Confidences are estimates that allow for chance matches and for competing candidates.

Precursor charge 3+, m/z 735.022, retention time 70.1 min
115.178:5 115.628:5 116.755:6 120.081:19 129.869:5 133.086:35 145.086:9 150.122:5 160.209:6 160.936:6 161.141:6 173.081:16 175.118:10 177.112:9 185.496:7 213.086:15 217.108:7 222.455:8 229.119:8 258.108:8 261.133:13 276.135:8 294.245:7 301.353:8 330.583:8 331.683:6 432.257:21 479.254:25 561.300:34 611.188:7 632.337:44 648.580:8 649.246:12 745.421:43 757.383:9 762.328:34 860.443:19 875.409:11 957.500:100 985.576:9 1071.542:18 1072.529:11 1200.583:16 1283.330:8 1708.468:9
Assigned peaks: 175.12: y1 +R, 432.26: y4 +GTV, 561.30: y5 +E, 632.34: y6 +A, 745.42: y7 +L, 860.44: y8 +D, 957.50: y9 +P, 479.25: y9++, 1071.54: y10 +N, 1200.58: y11 +E, 229.12: b2 +ID, 762.33: b6, 875.41: b7 +I, 213.09: internal-PD, 258.11: internal-QE, 276.14: internal-FQ, 120.08: imm(F)
Proposed peptide: IDFQEEIQENPDLAEGTVR
Certainty: 0.99
Calculated monoisotopic mass: 2202.0441 Da; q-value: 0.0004; Neutral mass: 2202.044 Da

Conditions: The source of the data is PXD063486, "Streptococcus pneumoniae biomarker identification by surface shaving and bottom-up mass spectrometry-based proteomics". Sample: Streptococcus pneumoniae. Conditions of this sample: strain: CCUG 17113; material: intact cells (surface-shaved peptides); medium: Columbia agar with 5% horse blood; time: 18 h (stationary phase); extract: trypsin surface shaving; method: Orbitrap Fusion Lumos, DDA. Protein digestion was performed with trypsin.